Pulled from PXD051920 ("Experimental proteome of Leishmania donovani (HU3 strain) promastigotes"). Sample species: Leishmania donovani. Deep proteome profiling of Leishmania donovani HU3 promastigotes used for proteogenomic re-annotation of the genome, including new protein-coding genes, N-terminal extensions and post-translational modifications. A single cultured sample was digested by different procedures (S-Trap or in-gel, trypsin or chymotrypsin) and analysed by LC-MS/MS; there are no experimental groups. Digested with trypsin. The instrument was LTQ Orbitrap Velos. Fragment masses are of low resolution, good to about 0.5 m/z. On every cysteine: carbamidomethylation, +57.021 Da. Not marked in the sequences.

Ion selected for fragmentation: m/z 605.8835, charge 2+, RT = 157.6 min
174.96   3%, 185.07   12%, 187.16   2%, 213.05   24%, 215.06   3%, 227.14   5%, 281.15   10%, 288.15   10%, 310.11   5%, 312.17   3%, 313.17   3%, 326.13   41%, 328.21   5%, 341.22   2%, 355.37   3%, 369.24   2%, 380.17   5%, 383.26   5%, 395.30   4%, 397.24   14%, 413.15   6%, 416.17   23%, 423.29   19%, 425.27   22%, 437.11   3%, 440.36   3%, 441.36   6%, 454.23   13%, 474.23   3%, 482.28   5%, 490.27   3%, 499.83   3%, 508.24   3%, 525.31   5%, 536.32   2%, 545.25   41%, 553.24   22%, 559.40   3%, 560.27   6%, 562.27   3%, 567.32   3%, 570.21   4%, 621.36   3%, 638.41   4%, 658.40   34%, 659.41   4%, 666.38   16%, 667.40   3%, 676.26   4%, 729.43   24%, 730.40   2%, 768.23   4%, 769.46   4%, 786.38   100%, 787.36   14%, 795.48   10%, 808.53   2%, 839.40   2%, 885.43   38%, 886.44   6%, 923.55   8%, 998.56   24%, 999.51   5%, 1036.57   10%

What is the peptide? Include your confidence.
VLLVGALEQLR
How sure: very strong, 99%
Competing matches: n/a

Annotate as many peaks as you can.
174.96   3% y1, 185.07   12% a2, 187.16   2% ?, 213.05   24% b2, 215.06   3% ?, 227.14   5% ?, 281.15   10% ?, 288.15   10% y2, 310.11   5% ?, 312.17   3% ?, 313.17   3% ?, 326.13   41% b3, 328.21   5% ?, 341.22   2% ?, 355.37   3% ?, 369.24   2% ?, 380.17   5% ?, 383.26   5% ?, 395.30   4% ?, 397.24   14% a4, 413.15   6% ?, 416.17   23% y3, 423.29   19% ?, 425.27   22% b4, 437.11   3% ?, 440.36   3% ?, 441.36   6% ?, 454.23   13% ?, 474.23   3% ?, 482.28   5% b5, 490.27   3% ?, 499.83   3% y9^2, 508.24   3% ?, 525.31   5% a6, 536.32   2% ?, 545.25   41% y4, 553.24   22% b6, 559.40   3% ?, 560.27   6% ?, 562.27   3% ?, 567.32   3% ?, 570.21   4% ?, 621.36   3% ?, 638.41   4% a7, 658.40   34% y5, 659.41   4% y5+i, 666.38   16% b7, 667.40   3% b7+i, 676.26   4% ?, 729.43   24% y6, 730.40   2% y6+i, 768.23   4% ?, 769.46   4% y7-NH3, 786.38   100% y7, 787.36   14% y7+i, 795.48   10% b8, 808.53   2% ?, 839.40   2% ?, 885.43   38% y8, 886.44   6% y8+i, 923.55   8% b9, 998.56   24% y9, 999.51   5% y9+i, 1036.57   10% b10

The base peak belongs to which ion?
mz=786.38; ion=y7; description=the last 7 residues (GALEQLR), charge 1+

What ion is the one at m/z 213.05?
m/z 213.05 is b2: the first 2 residues (VL), charge 1+.

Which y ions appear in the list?
y1, y2, y3, y4, y5, y6, y7, y8 and y9.

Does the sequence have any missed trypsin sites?
No site was missed.